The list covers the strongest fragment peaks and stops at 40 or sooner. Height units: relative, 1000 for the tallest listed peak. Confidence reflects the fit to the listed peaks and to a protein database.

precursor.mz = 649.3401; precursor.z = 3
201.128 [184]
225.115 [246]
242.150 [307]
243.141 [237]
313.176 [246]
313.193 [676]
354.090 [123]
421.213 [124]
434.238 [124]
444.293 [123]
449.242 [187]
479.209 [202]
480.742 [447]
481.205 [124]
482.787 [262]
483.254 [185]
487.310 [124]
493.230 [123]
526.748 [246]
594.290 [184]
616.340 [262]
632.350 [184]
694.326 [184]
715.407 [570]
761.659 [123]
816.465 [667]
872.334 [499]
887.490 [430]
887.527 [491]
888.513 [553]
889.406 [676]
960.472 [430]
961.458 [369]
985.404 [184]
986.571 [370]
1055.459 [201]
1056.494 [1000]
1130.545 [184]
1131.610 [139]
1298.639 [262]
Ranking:
- RYTPEQNAVATVEALQR - 90%
Mods: none; Error: -1.7 ppm; Matched intensity: 33%; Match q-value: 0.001; Measured neutral mass: 1944.998 Da; Order not fixed by the main ion series: R1-T3, P4-N7, E13-R17
Ions assigned: 889.406 b(7), 816.465 y(7), 715.407 y(6), 887.490 y(8), 960.472 b(8), 986.571 y(9), 242.150 internal AVA, 616.340 y(5), 1130.545 b(10), 421.213 b(3)

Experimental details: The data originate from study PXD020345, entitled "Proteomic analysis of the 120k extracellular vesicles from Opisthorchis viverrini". The material is from Opisthorchis viverrini. The sample: material: 120k extracellular vesicles from adult worm excretory/secretory products; medium: RPMI 1640 with 1% glucose; extract: surface peptides (trypsin shaving). Digestion was done with trypsin. Measured on TripleTOF 6600.